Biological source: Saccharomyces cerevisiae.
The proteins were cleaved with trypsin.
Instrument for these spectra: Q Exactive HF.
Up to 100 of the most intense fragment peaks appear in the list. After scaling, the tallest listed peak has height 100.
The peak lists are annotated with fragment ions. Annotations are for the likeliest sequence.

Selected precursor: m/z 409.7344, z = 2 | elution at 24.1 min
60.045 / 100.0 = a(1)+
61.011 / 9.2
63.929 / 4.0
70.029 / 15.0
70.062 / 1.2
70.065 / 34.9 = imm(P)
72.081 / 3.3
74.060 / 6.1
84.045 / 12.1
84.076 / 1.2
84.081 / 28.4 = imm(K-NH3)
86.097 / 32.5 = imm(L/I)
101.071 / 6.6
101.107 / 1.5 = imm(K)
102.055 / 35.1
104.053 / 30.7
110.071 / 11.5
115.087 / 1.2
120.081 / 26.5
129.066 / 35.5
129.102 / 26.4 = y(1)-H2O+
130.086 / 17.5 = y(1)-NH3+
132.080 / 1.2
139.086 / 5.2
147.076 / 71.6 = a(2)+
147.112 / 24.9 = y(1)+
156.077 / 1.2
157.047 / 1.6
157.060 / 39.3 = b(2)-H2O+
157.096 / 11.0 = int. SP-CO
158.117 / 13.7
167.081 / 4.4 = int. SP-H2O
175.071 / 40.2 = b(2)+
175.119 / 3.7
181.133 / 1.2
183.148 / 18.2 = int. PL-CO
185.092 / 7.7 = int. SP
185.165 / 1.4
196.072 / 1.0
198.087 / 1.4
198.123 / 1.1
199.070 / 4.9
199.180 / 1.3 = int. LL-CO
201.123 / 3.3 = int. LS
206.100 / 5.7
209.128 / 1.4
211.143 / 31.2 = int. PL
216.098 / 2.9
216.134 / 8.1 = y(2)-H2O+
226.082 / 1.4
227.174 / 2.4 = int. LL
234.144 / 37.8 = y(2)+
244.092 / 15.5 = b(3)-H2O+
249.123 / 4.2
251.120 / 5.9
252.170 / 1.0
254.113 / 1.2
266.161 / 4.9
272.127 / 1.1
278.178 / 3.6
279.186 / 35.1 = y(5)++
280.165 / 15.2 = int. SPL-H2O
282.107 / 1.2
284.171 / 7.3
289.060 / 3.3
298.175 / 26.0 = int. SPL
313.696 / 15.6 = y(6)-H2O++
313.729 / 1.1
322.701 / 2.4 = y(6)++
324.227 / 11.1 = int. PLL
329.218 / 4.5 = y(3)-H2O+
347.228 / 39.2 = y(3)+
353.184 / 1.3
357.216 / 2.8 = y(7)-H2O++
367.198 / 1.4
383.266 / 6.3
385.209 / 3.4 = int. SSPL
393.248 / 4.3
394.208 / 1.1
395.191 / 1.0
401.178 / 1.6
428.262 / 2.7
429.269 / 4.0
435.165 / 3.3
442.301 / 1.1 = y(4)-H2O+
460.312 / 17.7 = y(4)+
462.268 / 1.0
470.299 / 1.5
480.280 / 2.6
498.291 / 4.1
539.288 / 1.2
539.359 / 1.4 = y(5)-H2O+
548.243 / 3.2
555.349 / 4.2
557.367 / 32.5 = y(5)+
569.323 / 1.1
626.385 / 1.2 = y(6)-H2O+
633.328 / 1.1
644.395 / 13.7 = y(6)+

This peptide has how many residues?
8 residues in total.

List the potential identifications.
SSSPLLSK, probability 99%